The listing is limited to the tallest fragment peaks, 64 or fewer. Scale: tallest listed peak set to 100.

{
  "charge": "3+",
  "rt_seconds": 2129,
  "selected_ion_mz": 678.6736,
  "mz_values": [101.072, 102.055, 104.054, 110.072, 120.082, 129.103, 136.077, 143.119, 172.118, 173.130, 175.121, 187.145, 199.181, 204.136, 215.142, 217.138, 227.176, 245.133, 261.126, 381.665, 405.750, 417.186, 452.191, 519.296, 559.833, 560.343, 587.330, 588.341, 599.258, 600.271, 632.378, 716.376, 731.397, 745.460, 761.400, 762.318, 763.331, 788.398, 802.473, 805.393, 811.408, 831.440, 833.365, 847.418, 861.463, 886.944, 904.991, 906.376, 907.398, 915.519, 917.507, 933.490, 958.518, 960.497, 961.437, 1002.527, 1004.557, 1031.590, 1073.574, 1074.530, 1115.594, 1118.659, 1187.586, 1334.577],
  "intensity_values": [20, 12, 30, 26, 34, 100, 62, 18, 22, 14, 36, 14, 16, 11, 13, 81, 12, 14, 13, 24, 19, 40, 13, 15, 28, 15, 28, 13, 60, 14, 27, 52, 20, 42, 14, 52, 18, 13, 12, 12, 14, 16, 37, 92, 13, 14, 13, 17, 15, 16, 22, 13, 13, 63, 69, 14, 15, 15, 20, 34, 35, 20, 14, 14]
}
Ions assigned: 175.121 y1 +R, 587.330 y5, 716.376 y6 +E, 847.418 y7 +M, 960.497 y8 +L, 1073.574 y9 +L, 452.191 b5, 599.258 b6 +F, 762.318 b7 +Y, 381.665 b7^2, 833.365 b8 +A, 417.186 b8^2, 1187.586 b11 +QLL, 199.181 internal LL-28, 217.138 internal LM-28, 227.176 internal LL, 245.133 internal LM, 101.072 Imm-Q, 102.055 Imm-E, 104.054 Imm-M, 110.072 Imm-H, 120.082 Imm-F, 136.077 Imm-Y
Suggested sequence: HGDAAFYAQLLMEQNAVR (confident)
Modifications: none | Calculated monoisotopic mass: 2032.9789 Da | Share of listed intensity explained: 50% | Backbone bonds with an ion: 10 of 17 | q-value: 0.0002 | Neutral mass: 2032.999 Da

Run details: Sample details: material: cells; genotype: wild type; treatment: electron donor: methanol; dose: 20 mM; medium: sulfate basal medium with cobalt and vitamin B12; time: mid-exponential phase. The proteins had been digested by trypsin. Acquisition details: instrument Orbitrap Exploris 480, fragmentation HCD.